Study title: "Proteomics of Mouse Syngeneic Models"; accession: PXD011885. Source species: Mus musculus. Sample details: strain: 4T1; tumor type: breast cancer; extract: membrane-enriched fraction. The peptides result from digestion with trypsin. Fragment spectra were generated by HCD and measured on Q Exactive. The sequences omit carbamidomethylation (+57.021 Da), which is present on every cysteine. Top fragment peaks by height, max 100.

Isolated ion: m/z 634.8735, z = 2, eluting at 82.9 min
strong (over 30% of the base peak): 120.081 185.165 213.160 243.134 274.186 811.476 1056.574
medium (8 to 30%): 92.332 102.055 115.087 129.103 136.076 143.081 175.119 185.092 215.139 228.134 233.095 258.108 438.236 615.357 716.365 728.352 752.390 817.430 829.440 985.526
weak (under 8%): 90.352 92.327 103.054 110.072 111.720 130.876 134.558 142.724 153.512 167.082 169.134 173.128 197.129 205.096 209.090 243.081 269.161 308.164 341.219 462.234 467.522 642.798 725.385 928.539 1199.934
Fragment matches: 175.119: y1; 185.165: a2; 213.160: b2; 228.134: int AGV; 274.186: y2; 341.219: b4; 716.365: y6; 829.440: y7; 928.539: y8; 985.526: y9; 1056.574: y10
Best candidate: VLAGVLNNVDVR
P(correct): 0.99
Monoisotopic mass: 1267.7248 Da | Backbone bonds with an ion: 7 of 11 | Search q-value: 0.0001 | Source protein: Carbohydrate sulfotransferase (Chst14, Q3U3W1) | Protein positions: 168-179 | Species: Mus musculus | Observed mass: 1267.732 Da